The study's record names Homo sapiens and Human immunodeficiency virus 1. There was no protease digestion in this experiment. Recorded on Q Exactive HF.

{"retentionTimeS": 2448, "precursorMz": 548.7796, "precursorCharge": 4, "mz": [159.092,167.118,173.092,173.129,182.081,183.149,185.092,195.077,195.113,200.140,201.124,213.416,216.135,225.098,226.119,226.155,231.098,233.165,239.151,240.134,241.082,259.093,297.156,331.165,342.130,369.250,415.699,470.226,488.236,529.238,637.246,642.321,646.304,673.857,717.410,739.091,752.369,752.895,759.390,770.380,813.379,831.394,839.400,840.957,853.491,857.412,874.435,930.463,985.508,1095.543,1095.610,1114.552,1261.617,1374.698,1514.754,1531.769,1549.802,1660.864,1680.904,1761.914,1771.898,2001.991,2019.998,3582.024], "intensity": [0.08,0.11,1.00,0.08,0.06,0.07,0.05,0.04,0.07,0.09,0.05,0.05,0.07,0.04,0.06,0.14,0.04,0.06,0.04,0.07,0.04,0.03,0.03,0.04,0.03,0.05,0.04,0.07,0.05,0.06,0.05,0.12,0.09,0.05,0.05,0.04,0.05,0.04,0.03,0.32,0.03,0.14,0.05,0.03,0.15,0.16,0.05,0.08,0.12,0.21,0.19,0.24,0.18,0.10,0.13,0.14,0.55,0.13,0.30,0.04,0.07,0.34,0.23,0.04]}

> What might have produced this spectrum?
ENRELQSKEFLSAKEETPG - 90%

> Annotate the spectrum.
173.092 (y2), 173.129 (internal LS-CO), 200.140 (internal AK), 201.124 (internal LS), 216.135 (internal SK), 231.098 (internal ET), 241.082 (internal EE-H2O), 259.093 (internal EE), 488.236 (internal KEET), 529.238 (b4), 642.321 (b5), 752.369 (b6-H2O), 770.380 (b6), 839.400 (b7-H2O), 857.412 (b7), 985.508 (b8), 1114.552 (b9), 1261.617 (b10), 1374.698 (b11), 1514.754 (b13-H2O), 1660.864 (b14), 1771.898 (b15-H2O), 2001.991 (b17-H2O), 2019.998 (b17)

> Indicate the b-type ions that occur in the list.
b4, b5, b6, b7, b8, b9, b10, b11, b14 and b17.

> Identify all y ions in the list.
y2.

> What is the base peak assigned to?
m/z 173.092 is due to y2, that is, the last 2 residues (PG), charge 1+.

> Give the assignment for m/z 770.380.
Ion b6 is the peak at m/z 770.380: the first 6 residues (ENRELQ), charge 1+.